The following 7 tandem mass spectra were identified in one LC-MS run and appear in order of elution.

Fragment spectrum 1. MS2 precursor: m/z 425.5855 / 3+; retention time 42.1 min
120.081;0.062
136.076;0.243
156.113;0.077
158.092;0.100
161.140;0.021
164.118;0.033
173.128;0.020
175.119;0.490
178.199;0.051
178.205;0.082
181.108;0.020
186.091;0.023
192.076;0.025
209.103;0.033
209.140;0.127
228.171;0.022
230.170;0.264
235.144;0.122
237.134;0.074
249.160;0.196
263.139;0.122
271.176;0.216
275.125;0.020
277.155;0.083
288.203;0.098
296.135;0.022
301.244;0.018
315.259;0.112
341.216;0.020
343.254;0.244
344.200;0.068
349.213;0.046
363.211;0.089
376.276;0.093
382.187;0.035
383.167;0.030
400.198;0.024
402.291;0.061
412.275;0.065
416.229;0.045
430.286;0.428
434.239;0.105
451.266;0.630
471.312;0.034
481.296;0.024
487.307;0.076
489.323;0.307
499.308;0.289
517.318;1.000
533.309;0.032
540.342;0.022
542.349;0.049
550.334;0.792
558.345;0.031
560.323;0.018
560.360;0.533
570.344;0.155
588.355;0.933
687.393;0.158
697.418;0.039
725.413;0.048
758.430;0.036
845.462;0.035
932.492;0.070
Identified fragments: y1 +R at 175.119, y2 +L at 288.203, y3 +Y at 451.266, y4 +V at 550.334, y5 +H at 687.393, y5++ at 344.200, y6 +A at 758.430, y7 +S at 845.462, y8 +S at 932.492, b1 +[TMT6plex]-L at 343.254, b2 +S at 430.286, b3 +S at 517.318, b4 +A at 588.355, b5 +H at 725.413, b5++ at 363.211, y1-NH3 at 158.092, y2-NH3 at 271.176, y3-NH3 at 434.239, y4-NH3 at 533.309, b2-H2O at 412.275, b3-H2O at 499.308, b4-H2O at 570.344, a1 at 315.259, a2 at 402.291, a3 at 489.323, a4 at 560.360, a5 at 697.418, int. AH-CO at 181.108, int. AH at 209.103, int. HV-CO at 209.140, int. VY-CO at 235.144, int. HV at 237.134, int. YL-CO at 249.160, int. VY at 263.139, int. YL at 277.155, int. SAH at 296.135, int. SSAH at 383.167, int. HVY at 400.198, Y immonium at 136.076, whole tag at 230.170
Interpretation: [TMT6plex]-LSSAHVYLR [secure]
Mods: a TMT 6/10/11-plex tag on the N-terminus; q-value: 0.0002; Residues whose order the peaks leave open: none

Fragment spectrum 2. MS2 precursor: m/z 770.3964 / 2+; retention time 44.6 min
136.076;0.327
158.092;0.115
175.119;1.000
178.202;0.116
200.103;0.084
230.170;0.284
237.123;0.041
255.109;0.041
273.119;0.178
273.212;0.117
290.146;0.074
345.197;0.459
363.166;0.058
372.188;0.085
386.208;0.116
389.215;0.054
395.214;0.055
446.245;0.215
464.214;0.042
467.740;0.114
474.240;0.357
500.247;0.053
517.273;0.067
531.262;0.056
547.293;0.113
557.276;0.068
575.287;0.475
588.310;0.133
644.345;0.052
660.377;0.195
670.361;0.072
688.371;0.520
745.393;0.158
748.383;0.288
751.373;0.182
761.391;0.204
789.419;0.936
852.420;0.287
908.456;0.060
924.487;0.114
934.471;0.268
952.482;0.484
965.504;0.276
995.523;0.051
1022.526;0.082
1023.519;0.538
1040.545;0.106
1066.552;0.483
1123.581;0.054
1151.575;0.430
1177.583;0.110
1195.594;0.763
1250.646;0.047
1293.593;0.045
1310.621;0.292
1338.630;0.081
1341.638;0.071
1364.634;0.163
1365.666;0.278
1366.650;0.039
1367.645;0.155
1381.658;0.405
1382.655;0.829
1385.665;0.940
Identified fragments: y1 +R at 175.119, y2 +D at 290.146, y3 +V at 389.215, y4 +Q at 517.273, y5 +A at 588.310, y6 +Y at 751.373, y7 +T at 852.420, y8 +L at 965.504, y9 +T at 1066.552, y10 +E at 1195.594, b1 +[TMT6plex]-D at 345.197, b2 +E at 474.240, b3 +T at 575.287, b4 +L at 688.371, b5 +T at 789.419, b6 +Y at 952.482, b7 +A at 1023.519, b8 +Q at 1151.575, b9 +V at 1250.646, b10 +D at 1365.666, y1-NH3 at 158.092, y2-NH3 at 273.119, y3-NH3 at 372.188, y4-NH3 at 500.247, y10-H2O at 1177.583, b3-H2O at 557.276, b4-H2O at 670.361, b6-H2O at 934.471, a2 at 446.245, a3 at 547.293, a4 at 660.377, a6 at 924.487, a7 at 995.523, a8 at 1123.581, parent-H2O++ at 761.391, int. AQ at 200.103, int. YAQ at 363.166, int. TYAQ at 464.214, Y immonium at 136.076, whole tag at 230.170
Interpretation: [TMT6plex]-DETLTYAQVDR [secure]
Mods: a TMT 6/10/11-plex tag on the N-terminus; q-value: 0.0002; Residues whose order the peaks leave open: none

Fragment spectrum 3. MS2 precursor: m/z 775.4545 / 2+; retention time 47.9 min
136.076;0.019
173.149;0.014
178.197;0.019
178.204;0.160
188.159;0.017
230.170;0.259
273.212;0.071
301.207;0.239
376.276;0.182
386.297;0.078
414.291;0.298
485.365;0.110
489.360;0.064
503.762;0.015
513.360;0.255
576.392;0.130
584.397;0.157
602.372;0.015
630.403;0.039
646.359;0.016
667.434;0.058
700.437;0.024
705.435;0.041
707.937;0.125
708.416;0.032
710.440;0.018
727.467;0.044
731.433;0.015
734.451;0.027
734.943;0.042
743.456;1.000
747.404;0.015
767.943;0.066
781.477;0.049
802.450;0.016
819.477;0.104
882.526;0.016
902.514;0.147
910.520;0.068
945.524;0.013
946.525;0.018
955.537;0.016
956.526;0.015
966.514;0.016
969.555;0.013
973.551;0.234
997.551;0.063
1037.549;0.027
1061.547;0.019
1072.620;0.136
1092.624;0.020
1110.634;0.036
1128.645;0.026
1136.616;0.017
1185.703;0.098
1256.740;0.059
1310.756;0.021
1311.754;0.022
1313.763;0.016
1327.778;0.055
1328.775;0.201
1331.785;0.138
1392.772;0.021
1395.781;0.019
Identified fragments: y1 +K[TMT6plex] at 376.276, y2 +L at 489.360, y3 +S at 576.392, y4 +E at 705.435, y5 +N at 819.477, y6 +M[Oxidation] at 966.514, y7 +A at 1037.549, y8 +V at 1136.616, b1 +[TMT6plex]-A at 301.207, b2 +L at 414.291, b3 +V at 513.360, b4 +A at 584.397, b5 +M[Oxidation] at 731.433, b8 +NES at 1061.547, y5-NH3 at 802.450, y6-CH4SO at 902.514, y7-CH4SO at 973.551, y8-CH4SO at 1072.620, y9-CH4SO at 1185.703, b5-CH4SO at 667.434, b6-CH4SO at 781.477, b7-CH4SO at 910.520, b8-CH4SO at 997.551, b9-CH4SO at 1110.634, a1 at 273.212, a2 at 386.297, a3 at 485.365, parent-CH4SO++ at 743.456, whole tag at 230.170
Interpretation: [TMT6plex]-ALVAM[Oxidation]NESLK[TMT6plex] [secure]
Mods: a TMT 6/10/11-plex tag on the N-terminus, oxidation on M5 and a TMT 6/10/11-plex tag on K10; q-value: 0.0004; Residues whose order the peaks leave open: none

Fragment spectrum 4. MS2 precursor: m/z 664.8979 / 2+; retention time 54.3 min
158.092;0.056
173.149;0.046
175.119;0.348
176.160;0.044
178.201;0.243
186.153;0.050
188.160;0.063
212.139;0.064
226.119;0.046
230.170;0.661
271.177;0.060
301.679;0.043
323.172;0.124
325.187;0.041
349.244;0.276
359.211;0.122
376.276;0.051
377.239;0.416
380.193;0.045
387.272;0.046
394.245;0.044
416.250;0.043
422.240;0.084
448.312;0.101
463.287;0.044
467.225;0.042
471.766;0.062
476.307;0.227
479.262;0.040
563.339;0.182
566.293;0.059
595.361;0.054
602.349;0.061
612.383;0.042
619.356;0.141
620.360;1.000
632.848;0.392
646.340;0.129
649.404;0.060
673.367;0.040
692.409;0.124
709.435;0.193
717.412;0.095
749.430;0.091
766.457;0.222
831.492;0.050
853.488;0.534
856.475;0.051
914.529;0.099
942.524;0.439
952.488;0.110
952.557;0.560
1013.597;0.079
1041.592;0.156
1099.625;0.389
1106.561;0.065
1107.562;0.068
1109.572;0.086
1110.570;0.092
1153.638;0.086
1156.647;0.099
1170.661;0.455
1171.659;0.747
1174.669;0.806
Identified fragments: y1 +R at 175.119, y3 +VI at 387.272, y5 +PQ at 612.383, y6 +P at 709.435, y7 +G at 766.457, y8 +S at 853.488, y9 +V at 952.557, b1 +[TMT6plex]-F at 377.239, b2 +V at 476.307, b3 +S at 563.339, b4 +G at 620.360, b5 +P at 717.412, b7 +PQ at 942.524, b8 +V at 1041.592, y1-NH3 at 158.092, y2-NH3 at 271.177, y5-NH3 at 595.361, y6-NH3 at 692.409, y7-NH3 at 749.430, b4-H2O at 602.349, a1 at 349.244, a2 at 448.312, a7 at 914.529, a8 at 1013.597, int. PQ at 226.119, int. PPQ at 323.172, int. PQV at 325.187, int. GPPQ at 380.193, int. PPQV at 422.240, whole tag at 230.170
Interpretation: [TMT6plex]-FVSGPPQVIR [secure]
Mods: a TMT 6/10/11-plex tag on the N-terminus; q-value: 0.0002; Residues whose order the peaks leave open: P6-Q7

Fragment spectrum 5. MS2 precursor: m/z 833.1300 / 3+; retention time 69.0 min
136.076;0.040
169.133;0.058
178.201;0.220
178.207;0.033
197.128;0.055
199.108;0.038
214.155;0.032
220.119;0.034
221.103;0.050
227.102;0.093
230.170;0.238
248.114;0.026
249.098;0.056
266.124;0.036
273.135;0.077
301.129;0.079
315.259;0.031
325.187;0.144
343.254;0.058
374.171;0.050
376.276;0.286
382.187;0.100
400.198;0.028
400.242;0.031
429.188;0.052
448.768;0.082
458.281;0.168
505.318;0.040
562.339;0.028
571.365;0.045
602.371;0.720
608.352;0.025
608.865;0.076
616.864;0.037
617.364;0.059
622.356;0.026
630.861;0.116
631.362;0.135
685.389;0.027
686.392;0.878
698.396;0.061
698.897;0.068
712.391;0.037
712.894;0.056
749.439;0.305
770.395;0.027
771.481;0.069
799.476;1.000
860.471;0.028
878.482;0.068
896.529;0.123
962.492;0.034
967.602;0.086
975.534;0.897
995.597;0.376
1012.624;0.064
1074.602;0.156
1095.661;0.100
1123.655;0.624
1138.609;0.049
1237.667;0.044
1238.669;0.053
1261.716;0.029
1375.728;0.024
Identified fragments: y1 +K[TMT6plex] at 376.276, y2 +E at 505.318, y3 +P at 602.371, y4 +F at 749.439, y5 +E at 878.482, y6 +P at 975.534, y7 +V at 1074.602, y8 +Y at 1237.667, b1 +[TMT6plex]-L at 343.254, b2 +D at 458.281, b3 +L at 571.365, b4 +D at 686.392, b5 +L at 799.476, b6 +P at 896.529, b7 +V at 995.597, b8 +Q at 1123.655, b9++ +H at 630.861, b10++ +Y at 712.391, y5-H2O at 860.471, a1 at 315.259, a5 at 771.481, a7 at 967.602, a8 at 1095.661, int. PV-CO at 169.133, int. PV at 197.128, int. PE-CO at 199.108, int. PE at 227.102, int. QH at 266.124, int. HY-CO at 273.135, int. HY at 301.129, int. PVQ at 325.187, int. PEF at 374.171, int. HYV at 400.198, int. QHY at 429.188, Y immonium at 136.076, whole tag at 230.170, b9++ iso1 at 631.362, b10++ iso1 at 712.894, y8 iso1 at 1238.669
Interpretation: [TMT6plex]-LDLDLPVQHYVPEFPEK[TMT6plex] [secure]
Mods: a TMT 6/10/11-plex tag on the N-terminus and a TMT 6/10/11-plex tag on K17; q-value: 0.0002; Residues whose order the peaks leave open: none

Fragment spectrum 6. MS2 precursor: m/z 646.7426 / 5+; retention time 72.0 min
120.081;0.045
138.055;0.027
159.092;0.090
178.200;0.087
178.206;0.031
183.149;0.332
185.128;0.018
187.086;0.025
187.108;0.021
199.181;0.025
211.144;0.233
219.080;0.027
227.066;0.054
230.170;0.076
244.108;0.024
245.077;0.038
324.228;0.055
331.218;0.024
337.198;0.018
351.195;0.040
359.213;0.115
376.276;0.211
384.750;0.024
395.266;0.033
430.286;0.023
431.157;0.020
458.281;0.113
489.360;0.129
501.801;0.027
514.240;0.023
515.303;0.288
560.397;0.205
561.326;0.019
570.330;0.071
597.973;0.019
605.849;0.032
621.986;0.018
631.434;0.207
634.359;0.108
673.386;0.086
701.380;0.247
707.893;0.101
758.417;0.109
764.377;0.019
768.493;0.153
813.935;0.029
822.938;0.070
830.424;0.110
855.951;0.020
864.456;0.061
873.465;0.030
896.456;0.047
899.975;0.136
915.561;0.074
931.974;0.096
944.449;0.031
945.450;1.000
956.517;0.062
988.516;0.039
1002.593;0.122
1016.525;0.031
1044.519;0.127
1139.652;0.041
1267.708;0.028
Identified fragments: y1 +K[TMT6plex] at 376.276, y2 +I at 489.360, y3 +A at 560.397, y4 +A at 631.434, y5 +H at 768.493, y5++ at 384.750, y6 +F at 915.561, y7 +S at 1002.593, y7++ at 501.801, y8 +H at 1139.652, y8++ at 570.330, y9++ +A at 605.849, y10 +G at 1267.708, y10++ at 634.359, y11++ +F at 707.893, y12++ +T at 758.417, y13++ +E at 822.938, y14++ +M[Oxidation] at 896.456, y14+++ at 597.973, y15++ +A at 931.974, y16++ +I at 988.516, b1 +[TMT6plex]-E at 359.213, b2 +V at 458.281, b3 +G at 515.303, b4 +W at 701.380, b5 +E at 830.424, b6 +D at 945.450, b7 +V at 1044.519, y8-H2O++ at 561.326, y13-H2O++ at 813.935, y14-CH4SO++ at 864.456, y15-CH4SO++ at 899.975, y16-CH4SO++ at 956.517, a1 at 331.218, a2 at 430.286, a4 at 673.386, a7 at 1016.525, int. PI-CO at 183.149, int. IA at 185.128, int. PI at 211.144, int. AM[Oxidation] at 219.080, int. ED-H2O at 227.066, int. GW at 244.108, int. ED at 245.077, int. PII at 324.228, int. PIIA at 395.266, int. WED at 431.157, F immonium at 120.081, W immonium at 159.092, whole tag at 230.170
Interpretation: [TMT6plex]-EVGWEDVPIIAM[Oxidation]ETFGAHSFHAAIK[TMT6plex] [secure]
Mods: a TMT 6/10/11-plex tag on the N-terminus, oxidation on M12 and a TMT 6/10/11-plex tag on K25; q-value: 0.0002; Residues whose order the peaks leave open: P8-I9

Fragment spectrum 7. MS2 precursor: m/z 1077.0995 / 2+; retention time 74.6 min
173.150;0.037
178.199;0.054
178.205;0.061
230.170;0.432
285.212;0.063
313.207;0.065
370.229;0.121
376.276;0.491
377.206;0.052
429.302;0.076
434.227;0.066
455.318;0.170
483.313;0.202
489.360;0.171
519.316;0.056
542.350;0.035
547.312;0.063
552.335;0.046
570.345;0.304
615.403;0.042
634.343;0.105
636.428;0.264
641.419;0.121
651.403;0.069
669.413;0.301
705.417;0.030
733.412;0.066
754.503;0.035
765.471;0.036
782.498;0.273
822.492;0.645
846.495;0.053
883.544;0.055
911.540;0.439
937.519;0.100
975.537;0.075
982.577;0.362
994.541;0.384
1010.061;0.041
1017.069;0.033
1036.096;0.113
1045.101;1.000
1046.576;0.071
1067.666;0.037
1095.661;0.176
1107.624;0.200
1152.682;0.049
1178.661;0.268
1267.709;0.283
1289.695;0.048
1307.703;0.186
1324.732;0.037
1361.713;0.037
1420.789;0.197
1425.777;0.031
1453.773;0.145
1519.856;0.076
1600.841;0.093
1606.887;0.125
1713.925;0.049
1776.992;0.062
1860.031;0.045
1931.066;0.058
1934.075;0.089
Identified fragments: y1 +K[TMT6plex] at 376.276, y2 +I at 489.360, y3 +F at 636.428, y4 +E at 765.471, y5 +G at 822.492, y6 +D at 937.519, y7 +G at 994.541, y8 +L at 1107.624, y9 +A at 1178.661, y10 +E at 1307.703, y11 +L at 1420.789, y12 +V at 1519.856, y13 +S at 1606.887, y15 +GI at 1776.992, b1 +[TMT6plex]-M[Oxidation] at 377.206, b2 +G at 434.227, b3 +I at 547.312, b4 +S at 634.343, b5 +V at 733.412, b6 +L at 846.495, b7 +E at 975.537, b8 +A at 1046.576, y10-H2O at 1289.695, b2-CH4SO at 370.229, b3-CH4SO at 483.313, b4-CH4SO at 570.345, b5-CH4SO at 669.413, b6-CH4SO at 782.498, b7-CH4SO at 911.540, b8-CH4SO at 982.577, b9-CH4SO at 1095.661, b10-CH4SO at 1152.682, b11-CH4SO at 1267.709, b12-CH4SO at 1324.732, b13-CH4SO at 1453.773, b14-CH4SO at 1600.841, b15-CH4SO at 1713.925, a3 at 519.316, a5 at 705.417, parent-CH4SO++ at 1045.101, whole tag at 230.170
Interpretation: [TMT6plex]-M[Oxidation]GISVLEALGDGEFIK[TMT6plex] [secure]
Mods: a TMT 6/10/11-plex tag on the N-terminus, oxidation on M1 and a TMT 6/10/11-plex tag on K16; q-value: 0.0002; Residues whose order the peaks leave open: none

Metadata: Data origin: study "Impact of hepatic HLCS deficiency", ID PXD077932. Sample species: Mus musculus. Sample details: run type: fraction series; material: liver; genotype: Hlcs floxed; time: 24 h fasted; tmt mix: eGFP-injected control and iCre-injected Hlcs liver knockout; fraction: 7. The proteins underwent trypsin digestion. Mass spectrometer Orbitrap Fusion Lumos, fragmentation HCD.